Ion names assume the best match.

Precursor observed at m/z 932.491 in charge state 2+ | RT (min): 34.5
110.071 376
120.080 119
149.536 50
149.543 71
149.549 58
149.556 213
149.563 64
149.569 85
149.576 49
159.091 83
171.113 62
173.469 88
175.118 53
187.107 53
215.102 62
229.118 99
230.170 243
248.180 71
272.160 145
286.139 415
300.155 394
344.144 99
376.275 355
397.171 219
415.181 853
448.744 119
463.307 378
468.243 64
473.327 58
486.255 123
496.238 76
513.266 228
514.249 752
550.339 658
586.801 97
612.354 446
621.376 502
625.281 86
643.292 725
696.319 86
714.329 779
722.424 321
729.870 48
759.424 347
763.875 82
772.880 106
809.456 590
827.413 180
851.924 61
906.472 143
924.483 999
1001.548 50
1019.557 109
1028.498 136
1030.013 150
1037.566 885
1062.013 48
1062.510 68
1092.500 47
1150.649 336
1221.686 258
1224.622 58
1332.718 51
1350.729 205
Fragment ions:
  376.275 y1
  463.307 y2
  550.339 y3
  621.376 y4
  722.424 y5
  809.456 y6
  924.483 y7
  1037.566 y8
  1150.649 y9
  1221.686 y10
  1350.729 y11
  300.155 b3
  415.181 b4
  514.249 b5
  643.292 b6
  714.329 b7
  827.413 b8
  906.472 y7-H2O
  1019.557 y8-H2O
  1332.718 y11-H2O
  397.171 b4-H2O
  496.238 b5-H2O
  625.281 b6-H2O
  696.319 b7-H2O
  272.160 a3
  486.255 a5
  171.113 GL internal
  187.107 DV-CO internal
  215.102 DV internal
  229.118 LD internal
  286.139 GLD internal
  344.144 DVE internal
  230.170 intact tag
Proposed peptide: (ac)-SGLDVEALLDSTASSK(tmt) (0.99)
Modifications: acetylation on the N-terminus and a TMT 6/10/11-plex tag on K16
Formula: C76[13C]4H135N18[15N]O31
Intensity explained: 76%
Cleavages seen: 13 of 15
Protein: RNA splicing factor (Pad-1)-like protein (CTHT_0006960, G0RYJ9)
Residues: 2-17
Species: Chaetomium thermophilum
Residues the ladder does not order: S1-L3

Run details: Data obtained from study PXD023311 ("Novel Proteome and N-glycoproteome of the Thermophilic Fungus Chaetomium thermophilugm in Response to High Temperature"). The material is from Thermochaetoides thermophila. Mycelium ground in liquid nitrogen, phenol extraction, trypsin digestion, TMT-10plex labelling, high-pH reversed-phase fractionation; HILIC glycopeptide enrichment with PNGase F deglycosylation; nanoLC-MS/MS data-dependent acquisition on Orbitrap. Sample conditions: strain: CGMCC 3.17990; material: mycelium; medium: CCM medium; time: 3 days growth; temperature: 30, 50 and 55 °C mixed in one TMT set; fraction: 9. The digest was prepared with trypsin. Instrument and fragmentation method: Q Exactive Plus, HCD.